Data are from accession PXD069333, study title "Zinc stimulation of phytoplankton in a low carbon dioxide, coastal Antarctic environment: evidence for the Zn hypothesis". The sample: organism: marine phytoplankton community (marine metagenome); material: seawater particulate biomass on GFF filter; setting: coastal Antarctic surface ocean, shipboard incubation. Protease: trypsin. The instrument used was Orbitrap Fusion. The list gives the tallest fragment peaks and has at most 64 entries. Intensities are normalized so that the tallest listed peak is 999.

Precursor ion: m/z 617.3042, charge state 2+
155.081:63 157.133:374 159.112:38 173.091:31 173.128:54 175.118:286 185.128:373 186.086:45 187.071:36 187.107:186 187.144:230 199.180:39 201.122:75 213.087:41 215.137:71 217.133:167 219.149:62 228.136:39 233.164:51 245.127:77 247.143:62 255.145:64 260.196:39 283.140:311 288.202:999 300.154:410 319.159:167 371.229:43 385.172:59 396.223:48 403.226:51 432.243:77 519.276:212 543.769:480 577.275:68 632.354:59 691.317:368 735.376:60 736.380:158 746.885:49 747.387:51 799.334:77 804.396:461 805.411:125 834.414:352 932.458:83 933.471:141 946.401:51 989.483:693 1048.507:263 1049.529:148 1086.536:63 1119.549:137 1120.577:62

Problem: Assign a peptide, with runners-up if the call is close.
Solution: FPGQLNC(+71.04)DLR
Chance of being right: 90%

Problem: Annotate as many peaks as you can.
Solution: 175.118 is y1+, 288.202 is y2+, 403.226 is y3+, 577.275 is y4+, 691.317 is y5+, 804.396 is y6+, 932.458 is y7+, 989.483 is y8+, 1086.536 is y9+, 543.769 is y9++, 245.127 is b2+, 946.401 is b8+, 217.133 is a2+, 155.081 is PG internal, 186.086 is GQ internal, 283.140 is PGQ internal, 396.223 is PGQL internal

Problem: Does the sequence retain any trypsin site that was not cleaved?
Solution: There are none.

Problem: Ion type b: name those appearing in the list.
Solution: b2 and b8.